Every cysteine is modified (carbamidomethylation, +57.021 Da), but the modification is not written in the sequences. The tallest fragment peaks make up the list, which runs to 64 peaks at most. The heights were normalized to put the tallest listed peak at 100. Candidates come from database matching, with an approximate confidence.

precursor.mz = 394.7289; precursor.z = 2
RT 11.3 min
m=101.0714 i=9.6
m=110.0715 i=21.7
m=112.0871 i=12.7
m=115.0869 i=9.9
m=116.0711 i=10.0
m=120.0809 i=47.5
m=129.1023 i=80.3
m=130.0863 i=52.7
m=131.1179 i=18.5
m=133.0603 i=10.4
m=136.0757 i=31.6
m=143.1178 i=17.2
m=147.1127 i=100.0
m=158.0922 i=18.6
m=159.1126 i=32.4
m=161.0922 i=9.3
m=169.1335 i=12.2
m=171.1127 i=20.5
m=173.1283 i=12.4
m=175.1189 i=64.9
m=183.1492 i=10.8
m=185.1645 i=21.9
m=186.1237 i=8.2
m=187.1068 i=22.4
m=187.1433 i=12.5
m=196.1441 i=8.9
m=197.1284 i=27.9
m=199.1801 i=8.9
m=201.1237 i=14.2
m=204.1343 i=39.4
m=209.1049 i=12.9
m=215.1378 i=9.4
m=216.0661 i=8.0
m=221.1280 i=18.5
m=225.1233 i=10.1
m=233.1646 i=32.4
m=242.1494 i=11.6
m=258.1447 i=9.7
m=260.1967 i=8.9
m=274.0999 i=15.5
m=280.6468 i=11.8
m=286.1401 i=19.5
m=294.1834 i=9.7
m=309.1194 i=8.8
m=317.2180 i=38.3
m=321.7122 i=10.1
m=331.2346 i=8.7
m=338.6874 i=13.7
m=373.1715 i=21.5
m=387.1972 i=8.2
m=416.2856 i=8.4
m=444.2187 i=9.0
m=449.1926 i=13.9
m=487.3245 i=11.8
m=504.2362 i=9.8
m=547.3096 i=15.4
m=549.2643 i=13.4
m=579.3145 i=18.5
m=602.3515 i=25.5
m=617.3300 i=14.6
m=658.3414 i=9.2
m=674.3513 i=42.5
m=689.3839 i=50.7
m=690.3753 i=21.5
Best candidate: VSDAVLGK (confidence 0.99)
PTMs: none; Chemical formula: C34H61N9O12; Matched intensity: 39%; Bonds covered: 7 of 7; Measured neutral mass: 787.443 Da; Residues whose order the peaks leave open: none
Annotated peaks:
  147.11 y1
  204.13 y2
  317.22 y3
  416.29 y4
  487.32 y5
  602.35 y6
  689.38 y7
  187.11 b2
  373.17 b4
  129.10 y1-H2O
  130.09 y1-NH3
  186.12 y2-H2O
  159.11 a2
  286.14 int(DAV)

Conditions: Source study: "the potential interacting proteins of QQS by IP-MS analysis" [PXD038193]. Material from Arabidopsis thaliana was analysed. The sample: material: anthers; time: flower stage 12-15; genotype: QQS overexpression (35S:QQS-GFP); extract: anti-GFP immunoprecipitation. Protein cleavage by trypsin. MS2 spectra: HCD, acquired on LTQ.